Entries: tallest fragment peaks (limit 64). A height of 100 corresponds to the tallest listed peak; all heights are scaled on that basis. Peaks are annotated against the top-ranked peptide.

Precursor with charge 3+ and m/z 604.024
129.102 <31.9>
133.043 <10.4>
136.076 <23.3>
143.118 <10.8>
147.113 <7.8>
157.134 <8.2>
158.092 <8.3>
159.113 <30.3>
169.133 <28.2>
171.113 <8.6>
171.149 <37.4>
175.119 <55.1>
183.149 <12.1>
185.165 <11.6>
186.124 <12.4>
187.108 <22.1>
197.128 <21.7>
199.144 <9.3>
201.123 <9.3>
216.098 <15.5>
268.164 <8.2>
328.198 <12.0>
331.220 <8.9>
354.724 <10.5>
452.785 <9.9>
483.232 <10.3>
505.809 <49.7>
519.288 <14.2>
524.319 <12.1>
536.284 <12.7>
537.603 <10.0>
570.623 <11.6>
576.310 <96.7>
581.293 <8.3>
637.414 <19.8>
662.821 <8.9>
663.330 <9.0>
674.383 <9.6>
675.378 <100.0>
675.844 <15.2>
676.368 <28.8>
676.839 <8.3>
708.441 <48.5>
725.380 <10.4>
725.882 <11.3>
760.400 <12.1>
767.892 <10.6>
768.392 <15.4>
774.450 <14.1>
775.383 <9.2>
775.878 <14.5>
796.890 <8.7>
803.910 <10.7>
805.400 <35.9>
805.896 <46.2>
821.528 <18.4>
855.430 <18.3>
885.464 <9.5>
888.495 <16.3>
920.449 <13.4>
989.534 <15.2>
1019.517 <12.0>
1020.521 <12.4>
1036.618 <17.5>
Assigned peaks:
- 175.119: y(1)
- 519.288: y(5)
- 576.310: y(6)
- 675.378: y(7)
- 774.450: y(8)
- 888.495: y(9)
- 989.534: y(10)
- 328.198: b(4)
- 524.319: b(6)
- 708.441: b(8)
- 354.724: b(8)^2+
- 821.528: b(9)
- 1036.618: b(11)
- 158.092: y(1)-NH3
- 452.785: b(10)-H2O^2+
- 268.164: APV internal
Sequences that fit: {"KAGAPVLAITNVVGSSVAR": "99%"}
PTMs: none
Calculated monoisotopic mass: 1809.0472 Da
Matched intensity: 37%
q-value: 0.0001
Precursor neutral mass: 1809.050 Da

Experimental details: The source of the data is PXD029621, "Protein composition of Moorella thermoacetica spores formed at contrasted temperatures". The sample is from Moorella thermoacetica ATCC 39073. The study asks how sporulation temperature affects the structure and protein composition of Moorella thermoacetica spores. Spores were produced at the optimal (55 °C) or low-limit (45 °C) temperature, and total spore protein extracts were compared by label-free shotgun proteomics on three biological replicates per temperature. Sample conditions: strain: ATCC 39073; material: spores; treatment: sporulation at 55 °C; medium: meat liver agar; extract: total spore protein extract. The digestion used trypsin. The measurements used Exactive Plus as the mass spectrometer and HCD for fragmentation.